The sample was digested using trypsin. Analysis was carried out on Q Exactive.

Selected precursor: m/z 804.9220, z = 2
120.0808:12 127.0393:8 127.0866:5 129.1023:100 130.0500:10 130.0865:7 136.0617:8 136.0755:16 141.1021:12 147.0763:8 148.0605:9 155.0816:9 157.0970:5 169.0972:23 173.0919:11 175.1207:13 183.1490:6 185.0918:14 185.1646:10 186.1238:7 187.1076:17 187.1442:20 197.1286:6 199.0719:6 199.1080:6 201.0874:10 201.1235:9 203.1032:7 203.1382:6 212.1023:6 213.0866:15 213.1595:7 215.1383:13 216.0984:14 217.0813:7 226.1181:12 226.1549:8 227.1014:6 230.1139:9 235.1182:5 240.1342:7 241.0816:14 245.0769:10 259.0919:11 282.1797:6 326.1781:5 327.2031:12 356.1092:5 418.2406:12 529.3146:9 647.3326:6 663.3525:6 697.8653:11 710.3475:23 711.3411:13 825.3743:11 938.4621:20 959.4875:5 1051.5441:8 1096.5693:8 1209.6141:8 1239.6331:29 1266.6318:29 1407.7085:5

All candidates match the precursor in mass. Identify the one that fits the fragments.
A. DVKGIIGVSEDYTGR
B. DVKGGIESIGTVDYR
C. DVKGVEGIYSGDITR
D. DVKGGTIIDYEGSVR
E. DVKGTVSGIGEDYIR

DVKGGTIIDYEGSVR, option D. b and y ions matched to peaks: 4 for A, 5 for B, 4 for C, 9 for D and 4 for E.

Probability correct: 0.90
Annotation: 175.1207 -> y1 +R, 418.2406 -> y4 +GSV, 710.3475 -> y6 +YE, 825.3743 -> y7 +D, 938.4621 -> y8 +I, 1051.5441 -> y9 +I, 1209.6141 -> y11 +GT, 1266.6318 -> y12 +G, 697.8653 -> y13(2+) +K, 187.1076 -> a2, 216.0984 -> int GGT, 136.0755 -> imm Y